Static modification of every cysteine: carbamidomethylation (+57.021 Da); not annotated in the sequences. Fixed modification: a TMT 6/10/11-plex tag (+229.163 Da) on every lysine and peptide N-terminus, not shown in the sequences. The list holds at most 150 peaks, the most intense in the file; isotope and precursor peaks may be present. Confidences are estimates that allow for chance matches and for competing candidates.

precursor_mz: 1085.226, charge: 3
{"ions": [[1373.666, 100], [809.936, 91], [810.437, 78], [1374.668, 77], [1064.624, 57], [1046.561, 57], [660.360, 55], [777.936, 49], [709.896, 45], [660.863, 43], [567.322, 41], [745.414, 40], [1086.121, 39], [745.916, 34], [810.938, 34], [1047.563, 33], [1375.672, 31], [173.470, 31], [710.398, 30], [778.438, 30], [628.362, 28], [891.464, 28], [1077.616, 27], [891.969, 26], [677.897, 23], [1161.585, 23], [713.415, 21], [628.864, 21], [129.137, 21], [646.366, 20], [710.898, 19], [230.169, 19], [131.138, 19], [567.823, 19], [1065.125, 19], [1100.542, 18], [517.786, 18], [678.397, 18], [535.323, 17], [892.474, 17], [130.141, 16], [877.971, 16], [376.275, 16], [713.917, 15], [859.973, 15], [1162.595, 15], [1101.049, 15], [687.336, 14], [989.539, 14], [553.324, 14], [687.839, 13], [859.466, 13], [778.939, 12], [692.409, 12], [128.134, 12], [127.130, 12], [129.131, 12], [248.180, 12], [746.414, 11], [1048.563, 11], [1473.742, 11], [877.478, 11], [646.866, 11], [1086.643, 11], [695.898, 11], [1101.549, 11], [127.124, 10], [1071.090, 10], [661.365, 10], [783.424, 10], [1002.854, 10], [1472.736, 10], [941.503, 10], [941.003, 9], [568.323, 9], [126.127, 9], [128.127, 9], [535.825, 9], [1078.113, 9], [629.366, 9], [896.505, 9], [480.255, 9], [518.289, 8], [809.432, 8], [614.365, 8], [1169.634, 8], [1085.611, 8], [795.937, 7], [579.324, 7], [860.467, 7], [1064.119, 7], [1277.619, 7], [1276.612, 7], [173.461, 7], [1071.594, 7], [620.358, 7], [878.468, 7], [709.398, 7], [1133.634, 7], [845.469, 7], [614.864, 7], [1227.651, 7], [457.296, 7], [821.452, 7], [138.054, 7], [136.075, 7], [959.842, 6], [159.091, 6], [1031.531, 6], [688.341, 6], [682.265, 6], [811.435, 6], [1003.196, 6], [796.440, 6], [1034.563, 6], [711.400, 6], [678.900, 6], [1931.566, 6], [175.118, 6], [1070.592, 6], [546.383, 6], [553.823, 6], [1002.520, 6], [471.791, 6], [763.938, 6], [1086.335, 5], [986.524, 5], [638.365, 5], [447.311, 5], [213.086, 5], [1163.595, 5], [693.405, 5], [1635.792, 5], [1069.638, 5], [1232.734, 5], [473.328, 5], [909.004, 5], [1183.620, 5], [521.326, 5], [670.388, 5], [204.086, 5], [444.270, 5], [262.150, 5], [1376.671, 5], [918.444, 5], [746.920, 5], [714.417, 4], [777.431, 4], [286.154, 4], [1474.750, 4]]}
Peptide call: KGENM(ox)VWVAEYVPDDGPAEIVAFSR
ID confidence: 0.99
Could also be: none in contention
PTMs: oxidation on M5
Molecular formula: C141[13C]8H227N33[15N]2O44S
Matched intensity: 60%
Bond coverage: 19 of 24
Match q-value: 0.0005
From protein: N-acetyltransferase-like protein (CTHT_0055410, G0SC02)
Neutral mass: 3252.656 Da
Order taken from the database: K1-N4, P17-A18, A22-F23
Ion assignments: tag reporter = 126.127; tag reporter = 127.124; tag reporter = 127.130; tag reporter = 128.127; tag reporter = 128.134; tag reporter = 129.131; tag reporter = 129.137; tag reporter = 130.141; tag reporter = 131.138; Imm-Y = 136.075; Imm-W = 159.091; y1 = 175.118; int PD = 213.086; tag ion = 230.169; y2 = 262.150; int VW = 286.154; b4²⁺ = 444.270; y4 = 480.255; b5²⁺ = 517.786; b5²⁺ M+1 = 518.289; b6²⁺ = 567.322; b6²⁺ M+1 = 567.823; b6²⁺ M+2 = 568.323; y5 = 579.324; b7²⁺ = 660.360; b7²⁺ M+1 = 660.863; b7²⁺ M+2 = 661.365; y13²⁺ = 687.336; y13²⁺ M+1 = 687.839; y13²⁺ M+2 = 688.341; y6 = 692.409; b8²⁺ = 709.896; b8²⁺ M+1 = 710.398; b8²⁺ M+2 = 710.898; b8²⁺ M+3 = 711.400; b9²⁺ = 745.414; b9²⁺ M+1 = 745.916; b9²⁺ M+2 = 746.414; b9²⁺ M+3 = 746.920; b10²⁺ = 809.936; b10²⁺ M+1 = 810.437; b10²⁺ M+2 = 810.938; b10²⁺ M+3 = 811.435; y7 = 821.452; b11²⁺ = 891.464; b11²⁺ M+1 = 891.969; b11²⁺ M+2 = 892.474; y17²⁺ = 918.444; b12²⁺ = 941.003; b12²⁺ M+1 = 941.503; y9 = 989.539; b5 = 1034.563; y10 = 1046.561; y10 M+1 = 1047.563; y10 M+2 = 1048.563; b6-CH4SO = 1069.638; b6 = 1133.634; y11 = 1161.585; y11 M+1 = 1162.595; y11 M+2 = 1163.595; y12 = 1276.612; y12 M+1 = 1277.619; y13 = 1373.666; y13 M+1 = 1374.668; y13 M+2 = 1375.672; y13 M+3 = 1376.671; y14 = 1472.736; y14 M+1 = 1473.742; y14 M+2 = 1474.750; y15 = 1635.792

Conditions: Sampled organism(s): Thermochaetoides thermophila. Recorded for this sample: strain: CGMCC 3.17990; material: mycelium; medium: CCM medium; time: 3 days growth; temperature: 30, 50 and 55 °C mixed in one TMT set; fraction: 16. The peptides come from proteins digested with trypsin. Spectra from Q Exactive Plus, fragmentation method HCD.